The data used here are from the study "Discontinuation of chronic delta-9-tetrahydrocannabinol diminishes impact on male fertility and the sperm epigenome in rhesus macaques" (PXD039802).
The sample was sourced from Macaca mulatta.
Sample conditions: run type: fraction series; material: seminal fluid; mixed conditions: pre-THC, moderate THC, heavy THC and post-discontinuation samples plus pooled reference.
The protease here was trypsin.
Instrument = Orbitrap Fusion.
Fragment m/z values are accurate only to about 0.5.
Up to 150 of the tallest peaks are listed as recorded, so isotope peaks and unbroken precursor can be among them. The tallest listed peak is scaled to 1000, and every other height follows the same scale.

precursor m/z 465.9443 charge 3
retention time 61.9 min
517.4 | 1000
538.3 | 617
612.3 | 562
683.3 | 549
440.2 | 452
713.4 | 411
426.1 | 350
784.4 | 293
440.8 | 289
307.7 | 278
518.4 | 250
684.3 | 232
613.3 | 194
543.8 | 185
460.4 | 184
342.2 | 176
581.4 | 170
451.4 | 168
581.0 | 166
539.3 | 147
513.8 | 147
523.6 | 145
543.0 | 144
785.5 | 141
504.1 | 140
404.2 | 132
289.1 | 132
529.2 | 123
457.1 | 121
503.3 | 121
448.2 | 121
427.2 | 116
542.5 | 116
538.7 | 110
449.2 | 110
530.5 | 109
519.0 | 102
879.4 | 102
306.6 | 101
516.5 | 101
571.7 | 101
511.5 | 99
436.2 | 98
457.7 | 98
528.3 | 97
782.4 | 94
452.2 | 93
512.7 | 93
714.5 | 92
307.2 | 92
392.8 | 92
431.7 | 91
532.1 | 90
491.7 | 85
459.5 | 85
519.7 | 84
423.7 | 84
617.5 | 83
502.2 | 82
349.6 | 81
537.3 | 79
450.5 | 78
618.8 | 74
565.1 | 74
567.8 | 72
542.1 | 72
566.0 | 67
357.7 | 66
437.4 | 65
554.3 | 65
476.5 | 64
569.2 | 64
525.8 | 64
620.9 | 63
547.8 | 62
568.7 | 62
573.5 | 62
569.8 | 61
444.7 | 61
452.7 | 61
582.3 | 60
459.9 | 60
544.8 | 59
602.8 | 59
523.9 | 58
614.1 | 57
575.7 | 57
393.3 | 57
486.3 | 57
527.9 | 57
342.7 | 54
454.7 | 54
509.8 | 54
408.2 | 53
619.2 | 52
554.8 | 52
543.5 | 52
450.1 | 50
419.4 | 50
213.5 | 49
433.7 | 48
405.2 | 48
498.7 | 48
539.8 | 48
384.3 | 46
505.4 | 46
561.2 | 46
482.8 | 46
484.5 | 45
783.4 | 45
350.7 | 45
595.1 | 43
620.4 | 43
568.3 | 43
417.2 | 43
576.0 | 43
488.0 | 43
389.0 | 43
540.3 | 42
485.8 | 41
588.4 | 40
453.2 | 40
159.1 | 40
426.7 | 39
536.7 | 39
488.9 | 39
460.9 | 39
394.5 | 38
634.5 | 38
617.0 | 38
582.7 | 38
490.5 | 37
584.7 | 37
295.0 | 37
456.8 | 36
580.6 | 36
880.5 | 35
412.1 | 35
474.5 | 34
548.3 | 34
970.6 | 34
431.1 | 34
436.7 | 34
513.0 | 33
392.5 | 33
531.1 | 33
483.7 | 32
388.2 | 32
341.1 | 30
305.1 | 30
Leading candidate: (tmtpro)-VLPVAWHNR 99%
Elemental formula: C59[13C]7H103N17[15N]2O14
Calculated mass: 1394.8107 Da
Matched intensity: 36%
Cleavages seen: 7 of 8
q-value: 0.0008
Protein: Lactadherin isoform a (MFGE8, G7MYS0)
Neutral mass: 1394.811 Da
Residues whose order the peaks leave open: N8-R9
Annotation: 159.1: immonium W | 289.1: y2+ | 306.6: y4++ | 342.2: y5++ | 392.8: b5++ | 404.2: b1+ | 405.2: b1+ 13C | 426.1: y3+ | 440.2: y7++ | 517.4: b2+ | 518.4: b2+ 13C | 612.3: y4+ | 613.3: y4+ 13C | 683.3: y5+ | 684.3: y5+ 13C | 713.4: b4+ | 714.5: b4+ 13C | 782.4: y6+ | 783.4: y6+ 13C | 784.4: b5+ | 785.5: b5+ 13C | 879.4: y7+ | 880.5: y7+ 13C | 970.6: b6+